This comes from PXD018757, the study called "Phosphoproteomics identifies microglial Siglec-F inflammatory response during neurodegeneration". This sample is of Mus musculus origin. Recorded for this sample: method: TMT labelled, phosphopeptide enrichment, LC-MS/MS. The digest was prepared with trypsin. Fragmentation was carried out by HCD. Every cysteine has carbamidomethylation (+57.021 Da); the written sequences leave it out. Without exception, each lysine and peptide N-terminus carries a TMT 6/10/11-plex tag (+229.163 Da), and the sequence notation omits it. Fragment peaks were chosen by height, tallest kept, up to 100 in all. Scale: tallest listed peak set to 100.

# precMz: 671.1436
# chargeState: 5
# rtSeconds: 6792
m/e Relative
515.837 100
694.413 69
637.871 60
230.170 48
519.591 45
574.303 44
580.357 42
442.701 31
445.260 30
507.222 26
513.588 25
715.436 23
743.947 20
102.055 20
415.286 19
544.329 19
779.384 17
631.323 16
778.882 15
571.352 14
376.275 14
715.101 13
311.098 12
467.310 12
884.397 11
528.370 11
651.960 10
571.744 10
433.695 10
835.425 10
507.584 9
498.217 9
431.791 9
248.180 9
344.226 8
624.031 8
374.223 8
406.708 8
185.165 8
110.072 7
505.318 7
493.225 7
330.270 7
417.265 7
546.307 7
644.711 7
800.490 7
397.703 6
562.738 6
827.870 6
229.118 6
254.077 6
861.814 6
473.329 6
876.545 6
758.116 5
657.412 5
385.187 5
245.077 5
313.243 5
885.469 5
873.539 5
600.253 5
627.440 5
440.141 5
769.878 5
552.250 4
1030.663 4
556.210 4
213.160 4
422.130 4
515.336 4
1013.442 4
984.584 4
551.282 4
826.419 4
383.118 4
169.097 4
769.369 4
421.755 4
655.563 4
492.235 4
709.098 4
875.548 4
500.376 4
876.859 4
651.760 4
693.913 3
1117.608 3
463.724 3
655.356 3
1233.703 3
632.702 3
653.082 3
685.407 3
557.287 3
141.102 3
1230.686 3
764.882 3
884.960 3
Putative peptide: GSAEGS[Phospho]S[Phospho]DEEGKLVIDEPAKEK
Conf.: almost certain
PTMs: phosphorylation on S6 and phosphorylation on S7 | Elemental formula: C126[13C]16H237N29[15N]4O54P2 | Calculated mass: 3350.6707 Da | Share of listed intensity explained: 60% | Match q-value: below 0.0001 | Measured neutral mass: 3350.682 Da
Fragment assignments: 102.055 (Imm-E); 141.102 (int. PA-28); 169.097 (int. PA); 185.165 (int. LV-28); 213.160 (int. LV); 229.118 (int. ID); 230.170 (cleaved tag); 245.077 (int. DE); 344.226 (y5^3); 374.223 (b2); 376.275 (y1); 415.286 (int. GK); 417.265 (a3); 431.791 (y3^2); 445.260 (b3); 467.310 (y4^2); 505.318 (y2); 515.837 (y5^2); 528.370 (int. GKL); 544.329 (int. EGK); 546.307 (a4); 571.352 (y6-18^2); 574.303 (b4); 580.357 (y6^2); 627.440 (int. GKLV); 631.323 (b5); 637.871 (y7^2); 653.082 (y11^3); 657.412 (int. EGKL); 685.407 (y8-18^2); 694.413 (y8^2); 715.101 (y13^3); 715.436 (y13^3 M+1); 743.947 (y9^2); 758.116 (y14^3); 800.490 (y10^2); 827.870 (b12-98^2); 876.859 (b12^2); 1030.663 (y5)